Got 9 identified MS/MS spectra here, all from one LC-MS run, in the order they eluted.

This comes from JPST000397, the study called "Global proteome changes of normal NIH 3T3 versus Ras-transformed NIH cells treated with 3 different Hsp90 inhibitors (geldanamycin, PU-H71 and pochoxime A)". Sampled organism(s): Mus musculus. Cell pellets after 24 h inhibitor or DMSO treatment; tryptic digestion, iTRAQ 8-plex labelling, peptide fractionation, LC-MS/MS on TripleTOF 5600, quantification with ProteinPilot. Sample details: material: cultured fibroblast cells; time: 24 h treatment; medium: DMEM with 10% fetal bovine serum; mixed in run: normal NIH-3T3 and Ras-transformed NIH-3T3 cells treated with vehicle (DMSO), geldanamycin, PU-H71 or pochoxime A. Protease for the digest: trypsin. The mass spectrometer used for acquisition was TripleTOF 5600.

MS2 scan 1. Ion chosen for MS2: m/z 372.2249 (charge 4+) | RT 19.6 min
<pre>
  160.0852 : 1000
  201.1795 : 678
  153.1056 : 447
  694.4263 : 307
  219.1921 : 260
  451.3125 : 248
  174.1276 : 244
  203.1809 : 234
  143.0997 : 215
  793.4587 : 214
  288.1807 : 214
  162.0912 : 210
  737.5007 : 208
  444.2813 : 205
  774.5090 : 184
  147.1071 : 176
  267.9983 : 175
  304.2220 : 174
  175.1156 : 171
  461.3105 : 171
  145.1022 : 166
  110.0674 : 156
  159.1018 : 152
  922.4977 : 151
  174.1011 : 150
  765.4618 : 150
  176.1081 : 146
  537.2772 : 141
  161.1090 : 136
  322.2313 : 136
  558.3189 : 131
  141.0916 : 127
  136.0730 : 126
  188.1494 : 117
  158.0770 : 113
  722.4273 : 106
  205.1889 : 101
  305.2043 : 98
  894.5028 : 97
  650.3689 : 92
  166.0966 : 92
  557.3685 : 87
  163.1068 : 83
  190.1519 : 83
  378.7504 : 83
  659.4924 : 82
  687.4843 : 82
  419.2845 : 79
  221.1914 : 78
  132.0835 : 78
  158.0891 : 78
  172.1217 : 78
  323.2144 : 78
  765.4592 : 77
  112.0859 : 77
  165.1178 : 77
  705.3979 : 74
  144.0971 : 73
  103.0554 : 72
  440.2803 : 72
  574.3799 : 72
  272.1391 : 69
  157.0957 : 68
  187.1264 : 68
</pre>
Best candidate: [iTRAQ8plex]-RNFAELK[iTRAQ8plex]
Match probability: 0.90
Next best: n/a
Peak annotations:
694.4263 → a3
451.3125 → y1
793.4587 → b4
288.1807 → b2^2+
461.3105 → b1
922.4977 → b5
765.4618 → a4
722.4273 → b3
894.5028 → a5
112.0859 → immonium R-NH3
705.3979 → b3-NH3

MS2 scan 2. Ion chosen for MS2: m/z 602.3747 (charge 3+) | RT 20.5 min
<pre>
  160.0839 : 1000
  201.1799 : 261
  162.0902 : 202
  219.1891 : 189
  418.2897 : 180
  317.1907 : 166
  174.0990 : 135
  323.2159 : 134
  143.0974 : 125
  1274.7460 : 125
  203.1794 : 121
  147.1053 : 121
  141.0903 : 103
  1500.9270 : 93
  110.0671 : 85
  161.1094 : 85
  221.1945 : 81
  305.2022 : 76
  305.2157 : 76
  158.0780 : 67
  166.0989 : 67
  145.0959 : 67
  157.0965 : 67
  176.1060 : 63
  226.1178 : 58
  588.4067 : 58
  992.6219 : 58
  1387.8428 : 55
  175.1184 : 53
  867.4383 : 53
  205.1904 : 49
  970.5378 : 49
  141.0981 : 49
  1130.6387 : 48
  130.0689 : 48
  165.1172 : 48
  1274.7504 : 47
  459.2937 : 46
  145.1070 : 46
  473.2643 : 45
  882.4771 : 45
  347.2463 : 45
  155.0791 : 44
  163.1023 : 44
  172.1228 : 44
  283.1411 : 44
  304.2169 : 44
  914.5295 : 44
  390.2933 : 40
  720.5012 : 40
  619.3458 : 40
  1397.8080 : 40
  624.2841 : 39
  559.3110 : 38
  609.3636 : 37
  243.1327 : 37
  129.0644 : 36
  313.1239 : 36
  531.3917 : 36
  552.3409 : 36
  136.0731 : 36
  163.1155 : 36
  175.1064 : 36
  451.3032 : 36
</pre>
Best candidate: [iTRAQ8plex]-ILGPQGNTIK[iTRAQ8plex]R
Match probability: 0.90
Next best: n/a
Peak annotations:
418.2897 → b1
305.2157 → whole tag
588.4067 → b3
992.6219 → y6
1387.8428 → y10
175.1184 → y1
1274.7504 → y9
459.2937 → y5-H2O^2+
304.2169 → y2^2+
720.5012 → y3
609.3636 → y8^2+

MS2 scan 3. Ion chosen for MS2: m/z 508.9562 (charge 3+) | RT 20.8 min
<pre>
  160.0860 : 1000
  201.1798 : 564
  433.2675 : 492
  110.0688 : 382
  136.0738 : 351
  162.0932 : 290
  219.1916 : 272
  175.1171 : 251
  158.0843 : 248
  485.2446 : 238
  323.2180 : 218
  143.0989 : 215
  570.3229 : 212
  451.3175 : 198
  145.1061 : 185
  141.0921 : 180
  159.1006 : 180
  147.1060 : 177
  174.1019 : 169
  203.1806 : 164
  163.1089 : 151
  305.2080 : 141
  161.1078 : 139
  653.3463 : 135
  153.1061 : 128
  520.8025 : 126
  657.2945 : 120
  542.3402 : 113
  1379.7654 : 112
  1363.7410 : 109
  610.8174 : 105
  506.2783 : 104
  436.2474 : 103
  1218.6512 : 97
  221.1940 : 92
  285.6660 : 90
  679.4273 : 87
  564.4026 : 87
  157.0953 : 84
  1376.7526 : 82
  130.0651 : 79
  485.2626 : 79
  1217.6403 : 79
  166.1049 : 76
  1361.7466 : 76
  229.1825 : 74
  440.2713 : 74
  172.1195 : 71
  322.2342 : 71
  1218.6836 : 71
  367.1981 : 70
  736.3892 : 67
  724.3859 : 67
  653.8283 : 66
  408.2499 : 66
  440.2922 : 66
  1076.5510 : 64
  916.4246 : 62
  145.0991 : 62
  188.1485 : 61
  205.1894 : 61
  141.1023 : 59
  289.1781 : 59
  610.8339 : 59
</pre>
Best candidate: [iTRAQ8plex]-MK[iTRAQ8plex]GDYFR
Match probability: 0.90
Next best: n/a
Peak annotations:
136.0738 → immonium Y
175.1171 → y1
485.2446 → y3
305.2080 → whole tag
520.8025 → b4^2+
657.2945 → y5
436.2474 → b1
408.2499 → a1

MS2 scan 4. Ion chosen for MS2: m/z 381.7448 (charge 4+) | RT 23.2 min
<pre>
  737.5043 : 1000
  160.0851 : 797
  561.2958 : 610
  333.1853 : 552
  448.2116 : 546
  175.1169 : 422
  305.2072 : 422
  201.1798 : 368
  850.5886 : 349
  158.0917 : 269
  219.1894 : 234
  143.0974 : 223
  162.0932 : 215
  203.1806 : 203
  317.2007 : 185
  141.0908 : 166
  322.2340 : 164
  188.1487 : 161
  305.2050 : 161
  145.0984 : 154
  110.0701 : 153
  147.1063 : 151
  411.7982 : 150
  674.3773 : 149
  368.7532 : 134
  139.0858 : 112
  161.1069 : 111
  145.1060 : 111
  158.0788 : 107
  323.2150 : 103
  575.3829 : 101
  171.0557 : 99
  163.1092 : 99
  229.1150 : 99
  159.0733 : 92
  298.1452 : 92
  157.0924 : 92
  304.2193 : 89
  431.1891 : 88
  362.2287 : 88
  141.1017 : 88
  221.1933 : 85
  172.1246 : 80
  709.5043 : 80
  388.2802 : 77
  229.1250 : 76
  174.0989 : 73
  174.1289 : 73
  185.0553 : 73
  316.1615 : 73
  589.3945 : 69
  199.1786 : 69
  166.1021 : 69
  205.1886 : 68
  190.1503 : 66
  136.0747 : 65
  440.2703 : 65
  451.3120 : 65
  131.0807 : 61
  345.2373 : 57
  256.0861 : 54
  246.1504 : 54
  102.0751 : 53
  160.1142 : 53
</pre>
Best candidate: [iTRAQ8plex]-K[iTRAQ8plex]LILDSAR
Match probability: 0.99
Next best: n/a
Peak annotations:
737.5043 → b1
561.2958 → y5
333.1853 → y3
448.2116 → y4
175.1169 → y1
305.2072 → whole tag
850.5886 → b2
158.0917 → y1-NH3
674.3773 → y6
431.1891 → y4-NH3
229.1250 → y2-NH3
316.1615 → y3-NH3

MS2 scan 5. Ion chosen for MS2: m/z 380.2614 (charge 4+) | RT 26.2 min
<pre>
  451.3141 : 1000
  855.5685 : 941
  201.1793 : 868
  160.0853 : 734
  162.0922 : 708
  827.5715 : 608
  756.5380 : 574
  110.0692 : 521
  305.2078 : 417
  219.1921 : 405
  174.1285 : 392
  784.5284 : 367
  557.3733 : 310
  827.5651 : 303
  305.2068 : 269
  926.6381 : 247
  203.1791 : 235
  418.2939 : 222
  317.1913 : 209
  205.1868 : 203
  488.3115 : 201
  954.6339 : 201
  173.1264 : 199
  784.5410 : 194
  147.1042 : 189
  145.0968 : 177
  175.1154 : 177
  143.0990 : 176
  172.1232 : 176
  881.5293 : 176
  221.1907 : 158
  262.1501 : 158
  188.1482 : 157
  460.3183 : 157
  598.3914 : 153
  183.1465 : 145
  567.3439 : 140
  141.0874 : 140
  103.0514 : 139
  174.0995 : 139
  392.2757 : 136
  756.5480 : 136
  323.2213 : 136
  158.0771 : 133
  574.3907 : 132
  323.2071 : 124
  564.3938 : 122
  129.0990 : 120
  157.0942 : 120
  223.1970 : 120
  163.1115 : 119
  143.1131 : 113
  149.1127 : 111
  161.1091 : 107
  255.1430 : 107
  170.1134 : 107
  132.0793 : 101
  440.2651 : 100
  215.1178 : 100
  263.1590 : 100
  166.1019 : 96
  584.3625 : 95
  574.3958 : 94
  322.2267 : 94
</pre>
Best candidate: [iTRAQ8plex]-LRPIAVIK[iTRAQ8plex]
Match probability: 0.99
Next best: n/a
Peak annotations:
451.3141 → y1
855.5685 → b5
827.5715 → a5
756.5380 → a4
305.2078 → whole tag
784.5284 → b4
557.3733 → b2-NH3
926.6381 → a6
418.2939 → b1
954.6339 → b6
564.3938 → y2
574.3958 → b2

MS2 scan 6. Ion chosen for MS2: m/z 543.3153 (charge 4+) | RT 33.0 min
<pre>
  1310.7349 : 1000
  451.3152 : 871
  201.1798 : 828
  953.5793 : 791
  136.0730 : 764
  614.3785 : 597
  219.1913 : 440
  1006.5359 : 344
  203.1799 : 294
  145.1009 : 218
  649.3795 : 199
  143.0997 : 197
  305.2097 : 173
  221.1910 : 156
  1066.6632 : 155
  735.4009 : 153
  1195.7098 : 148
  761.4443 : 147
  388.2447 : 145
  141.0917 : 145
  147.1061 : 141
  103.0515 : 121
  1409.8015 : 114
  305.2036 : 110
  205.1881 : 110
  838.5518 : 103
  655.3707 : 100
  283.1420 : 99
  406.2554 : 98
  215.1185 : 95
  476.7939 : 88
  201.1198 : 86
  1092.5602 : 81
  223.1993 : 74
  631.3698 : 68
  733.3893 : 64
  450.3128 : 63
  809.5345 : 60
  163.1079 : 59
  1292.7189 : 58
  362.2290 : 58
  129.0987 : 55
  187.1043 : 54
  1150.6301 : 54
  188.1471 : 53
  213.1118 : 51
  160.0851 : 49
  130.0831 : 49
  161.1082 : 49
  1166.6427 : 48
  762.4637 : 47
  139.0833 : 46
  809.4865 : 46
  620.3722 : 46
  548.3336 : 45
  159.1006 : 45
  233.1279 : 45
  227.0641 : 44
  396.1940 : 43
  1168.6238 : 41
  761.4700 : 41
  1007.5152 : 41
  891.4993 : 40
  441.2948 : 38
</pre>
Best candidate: [iTRAQ8plex]-TK[iTRAQ8plex]DIEDVFYK[iTRAQ8plex]
Match probability: 0.99
Next best: n/a
Peak annotations:
1310.7349 → b6
451.3152 → y1
953.5793 → b3
136.0730 → immonium Y
614.3785 → y2
305.2097 → whole tag
1066.6632 → b4
1195.7098 → b5
761.4443 → y3
1409.8015 → b7
838.5518 → b2
406.2554 → b1
1292.7189 → b6-H2O
548.3336 → internal K[iTRAQ8plex]D

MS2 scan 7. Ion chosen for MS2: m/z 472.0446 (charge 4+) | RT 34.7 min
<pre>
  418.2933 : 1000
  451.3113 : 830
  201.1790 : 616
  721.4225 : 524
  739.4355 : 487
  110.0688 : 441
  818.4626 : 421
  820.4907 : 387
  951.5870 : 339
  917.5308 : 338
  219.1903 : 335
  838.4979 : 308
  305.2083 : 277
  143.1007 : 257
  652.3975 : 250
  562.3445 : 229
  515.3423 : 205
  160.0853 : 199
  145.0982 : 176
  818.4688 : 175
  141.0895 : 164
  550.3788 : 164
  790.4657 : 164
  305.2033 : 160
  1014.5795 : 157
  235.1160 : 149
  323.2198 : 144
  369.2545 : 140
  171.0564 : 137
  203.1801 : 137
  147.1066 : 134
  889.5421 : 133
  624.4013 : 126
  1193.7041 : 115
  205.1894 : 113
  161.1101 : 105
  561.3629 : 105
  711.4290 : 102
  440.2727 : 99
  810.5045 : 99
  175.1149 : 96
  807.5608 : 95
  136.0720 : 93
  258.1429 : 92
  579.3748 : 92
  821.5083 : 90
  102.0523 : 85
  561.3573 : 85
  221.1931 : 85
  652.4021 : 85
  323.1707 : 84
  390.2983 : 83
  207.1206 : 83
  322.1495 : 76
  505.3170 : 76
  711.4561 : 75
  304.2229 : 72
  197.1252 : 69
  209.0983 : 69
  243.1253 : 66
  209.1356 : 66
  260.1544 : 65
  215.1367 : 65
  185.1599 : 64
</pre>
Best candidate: [iTRAQ8plex]-LPHSVLLEIQK[iTRAQ8plex]
Match probability: 0.99
Next best: n/a
Peak annotations:
418.2933 → b1
451.3113 → y1
721.4225 → b4-H2O
739.4355 → b4
110.0688 → immonium H
820.4907 → b5-H2O
951.5870 → b6
838.4979 → b5
305.2083 → whole tag
562.3445 → y2-NH3
515.3423 → b2
235.1160 → internal PH
624.4013 → a3
1193.7041 → b8
561.3629 → y2-H2O
810.5045 → a5
579.3748 → y2
821.5083 → y4
652.4021 → b3
390.2983 → a1
207.1206 → internal PH-CO
322.1495 → internal PHS

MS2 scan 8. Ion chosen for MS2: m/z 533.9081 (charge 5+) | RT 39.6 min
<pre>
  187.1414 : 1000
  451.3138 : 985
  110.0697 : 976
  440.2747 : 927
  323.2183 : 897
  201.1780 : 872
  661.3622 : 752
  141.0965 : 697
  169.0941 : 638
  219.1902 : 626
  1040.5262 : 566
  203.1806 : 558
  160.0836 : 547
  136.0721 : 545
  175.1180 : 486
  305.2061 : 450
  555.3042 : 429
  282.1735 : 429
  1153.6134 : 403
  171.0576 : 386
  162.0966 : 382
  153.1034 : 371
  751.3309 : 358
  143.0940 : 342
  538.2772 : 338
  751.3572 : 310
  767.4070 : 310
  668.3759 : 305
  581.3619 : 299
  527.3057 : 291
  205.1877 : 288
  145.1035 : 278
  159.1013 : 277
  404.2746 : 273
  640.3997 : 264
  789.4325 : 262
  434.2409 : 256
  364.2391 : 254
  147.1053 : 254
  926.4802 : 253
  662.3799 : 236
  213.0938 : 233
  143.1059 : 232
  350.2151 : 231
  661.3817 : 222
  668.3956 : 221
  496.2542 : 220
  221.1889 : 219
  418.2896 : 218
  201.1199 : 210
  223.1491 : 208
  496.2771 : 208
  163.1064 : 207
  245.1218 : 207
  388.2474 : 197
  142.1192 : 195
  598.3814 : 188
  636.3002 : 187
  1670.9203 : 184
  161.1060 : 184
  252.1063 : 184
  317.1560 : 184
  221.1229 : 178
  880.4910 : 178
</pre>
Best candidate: [iTRAQ8plex]-TLSYLLPAIVHINHQPFLER
Match probability: 0.90
Next best: n/a
Peak annotations:
110.0697 → immonium H
661.3622 → y5
1040.5262 → y8
175.1180 → y1
1153.6134 → y9
789.4325 → y6
926.4802 → y7
1670.9203 → y14

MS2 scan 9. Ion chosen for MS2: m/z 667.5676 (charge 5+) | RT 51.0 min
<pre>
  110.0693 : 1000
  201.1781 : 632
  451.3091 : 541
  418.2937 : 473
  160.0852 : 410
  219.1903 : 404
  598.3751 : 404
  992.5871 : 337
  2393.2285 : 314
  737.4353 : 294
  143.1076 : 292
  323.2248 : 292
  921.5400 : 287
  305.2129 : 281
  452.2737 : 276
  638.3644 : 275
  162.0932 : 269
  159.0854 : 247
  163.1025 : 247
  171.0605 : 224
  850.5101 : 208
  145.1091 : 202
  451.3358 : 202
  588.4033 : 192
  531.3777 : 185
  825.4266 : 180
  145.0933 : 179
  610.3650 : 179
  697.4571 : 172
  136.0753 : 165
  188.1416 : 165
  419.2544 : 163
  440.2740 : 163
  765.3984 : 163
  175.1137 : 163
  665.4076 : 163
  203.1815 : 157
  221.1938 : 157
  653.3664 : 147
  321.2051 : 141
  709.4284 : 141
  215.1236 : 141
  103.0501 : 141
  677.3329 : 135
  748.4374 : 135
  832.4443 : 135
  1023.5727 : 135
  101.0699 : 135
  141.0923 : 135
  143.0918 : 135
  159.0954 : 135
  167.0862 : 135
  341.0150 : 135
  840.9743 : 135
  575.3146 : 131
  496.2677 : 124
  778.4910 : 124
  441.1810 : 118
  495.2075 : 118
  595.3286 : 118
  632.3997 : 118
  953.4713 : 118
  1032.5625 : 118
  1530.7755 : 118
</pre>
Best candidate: [iTRAQ8plex]-FWVLAAHPNLNLFAAGHDGGMIVFK[iTRAQ8plex]
Match probability: 0.90
Next best: n/a
Peak annotations:
110.0693 → immonium H
451.3091 → y1
598.3751 → y2
992.5871 → b6
2393.2285 → b20
737.4353 → b3
921.5400 → b5
305.2129 → whole tag
452.2737 → b1
638.3644 → b2
850.5101 → b4
610.3650 → a2
697.4571 → y3
709.4284 → a3
840.9743 → b12^2+